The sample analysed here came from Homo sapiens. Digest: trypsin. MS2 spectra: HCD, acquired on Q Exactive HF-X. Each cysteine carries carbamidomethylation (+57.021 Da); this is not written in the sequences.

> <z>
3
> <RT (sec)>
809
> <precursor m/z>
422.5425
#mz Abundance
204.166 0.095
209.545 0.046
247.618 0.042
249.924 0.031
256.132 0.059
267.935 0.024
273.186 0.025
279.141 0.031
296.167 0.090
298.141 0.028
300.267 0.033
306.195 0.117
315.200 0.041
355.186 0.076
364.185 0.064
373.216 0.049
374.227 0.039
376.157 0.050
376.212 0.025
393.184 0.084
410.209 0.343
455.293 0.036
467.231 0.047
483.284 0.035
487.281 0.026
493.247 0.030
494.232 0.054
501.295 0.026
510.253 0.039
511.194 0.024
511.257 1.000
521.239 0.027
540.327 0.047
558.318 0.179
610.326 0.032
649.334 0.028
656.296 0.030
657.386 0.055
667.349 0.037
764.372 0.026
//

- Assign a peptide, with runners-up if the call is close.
  AK[+4.0251]S[+79.9663]LDGVTNDR[+6.0201] - 99%

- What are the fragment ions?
  204.166 is b2+, 247.618 is y4-NH3++, 256.132 is y4++, 273.186 is b3-H3PO4+, 279.141 is y2-NH3+, 296.167 is y2+, 393.184 is y3-NH3+, 410.209 is y3+, 493.247 is y4-H2O+, 494.232 is y4-NH3+, 501.295 is b5-H3PO4+, 511.257 is y4+, 558.318 is b6-H3PO4+, 610.326 is y5+, 649.334 is y6-H2O+, 656.296 is b6+, 657.386 is b7-H3PO4+, 667.349 is y6+